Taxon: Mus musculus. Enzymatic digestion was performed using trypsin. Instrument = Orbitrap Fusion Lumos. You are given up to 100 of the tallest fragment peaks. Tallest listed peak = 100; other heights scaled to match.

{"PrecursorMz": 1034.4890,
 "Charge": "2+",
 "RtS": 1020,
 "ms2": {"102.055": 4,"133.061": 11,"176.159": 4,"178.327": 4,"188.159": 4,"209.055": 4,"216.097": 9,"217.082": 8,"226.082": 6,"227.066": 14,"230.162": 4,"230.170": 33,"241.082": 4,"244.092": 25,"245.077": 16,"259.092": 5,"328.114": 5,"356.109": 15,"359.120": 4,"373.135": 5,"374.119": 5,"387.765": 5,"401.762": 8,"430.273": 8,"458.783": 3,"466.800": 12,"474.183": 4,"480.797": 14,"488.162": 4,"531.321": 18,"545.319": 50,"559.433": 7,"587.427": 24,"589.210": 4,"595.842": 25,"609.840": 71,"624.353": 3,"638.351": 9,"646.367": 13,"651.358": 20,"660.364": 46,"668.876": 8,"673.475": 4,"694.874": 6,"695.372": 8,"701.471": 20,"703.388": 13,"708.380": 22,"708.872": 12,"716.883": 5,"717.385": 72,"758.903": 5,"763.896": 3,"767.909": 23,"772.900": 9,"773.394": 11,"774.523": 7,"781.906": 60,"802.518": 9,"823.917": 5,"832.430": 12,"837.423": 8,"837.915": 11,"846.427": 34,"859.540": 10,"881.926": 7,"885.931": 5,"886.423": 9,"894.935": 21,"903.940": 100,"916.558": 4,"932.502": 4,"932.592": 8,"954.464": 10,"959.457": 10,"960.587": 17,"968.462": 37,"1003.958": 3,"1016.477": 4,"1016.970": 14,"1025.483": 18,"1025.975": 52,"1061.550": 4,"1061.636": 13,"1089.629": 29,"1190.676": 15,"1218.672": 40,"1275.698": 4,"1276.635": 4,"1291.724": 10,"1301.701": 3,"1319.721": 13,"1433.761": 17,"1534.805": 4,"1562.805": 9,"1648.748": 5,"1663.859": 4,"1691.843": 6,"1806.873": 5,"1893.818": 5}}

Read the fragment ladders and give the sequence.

The 2+ precursor at m/z 1034.4890 corresponds to a neutral mass of 2066.963 Da.

Series: b; read from: N-terminus; start: a proton (1.007):
b1 587.427: +586.420 = K(+229.16) with the terminal +229.16
b2 701.471: +114.044 = N
b3 802.518: +101.047 = T
b4 859.540: +57.022 = G
b5 960.587: +101.047 = T
b6 1089.629: +129.042 = E
b7 1218.672: +129.043 = E
b8 1319.721: +101.049 = T
b9 1433.761: +114.040 = N
b10 1562.805: +129.044 = E
b11 1691.843: +129.038 = E
b12 1806.873: +115.030 = D
Subtracting water and the last b ion from MH+: 243.09 = a gap consistent with D + Q, or E + N, or G + W

Partial sequence: [TMT6plex]-K[TMT6plex]NTGTEETNEED(243.09 Da).

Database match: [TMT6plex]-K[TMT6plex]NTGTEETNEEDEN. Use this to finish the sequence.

EN weighs 243.086, for the gap of 243.09.
Whole peptide: calculated 2066.965 Da, measured 2066.963.

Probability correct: 0.99
Marked peaks: {"imm(E)": 102.06, "y1": 133.06, "int. NT": 216.10, "whole tag": 230.17, "int. EE-H2O": 241.08, "y2-H2O": 244.09, "y2-NH3": 245.08, "int. EE": 259.09, "int. EED-H2O": 356.11, "y3-H2O": 359.12, "int. NEE": 373.14, "int. EED": 374.12, "int. EETN": 474.18, "y4-H2O": 488.16, "a1": 559.43, "b1": 587.43, "b7(2+)": 609.84, "b8-H2O(2+)": 651.36, "b8(2+)": 660.36, "a2": 673.48, "b2": 701.47, "b9-H2O(2+)": 708.38, "b9-NH3(2+)": 708.87, "b9(2+)": 717.39, "b10-H2O(2+)": 772.90, "b10-NH3(2+)": 773.39, "a3": 774.52, "b10(2+)": 781.91, "b3": 802.52, "b11-H2O(2+)": 837.42, "b11-NH3(2+)": 837.92, "b11(2+)": 846.43, "b4": 859.54, "b12-H2O(2+)": 894.94, "b12(2+)": 903.94, "a5": 932.59, "b13-H2O(2+)": 959.46, "b5": 960.59, "b13(2+)": 968.46, "p-H2O(2+)": 1025.48, "p-NH3(2+)": 1025.98, "a6": 1061.64, "b6": 1089.63, "a7": 1190.68, "b7": 1218.67, "a8": 1291.72, "b8-H2O": 1301.70, "b8": 1319.72, "b9": 1433.76, "a10": 1534.81, "b10": 1562.81, "a11": 1663.86, "b11": 1691.84, "b12": 1806.87}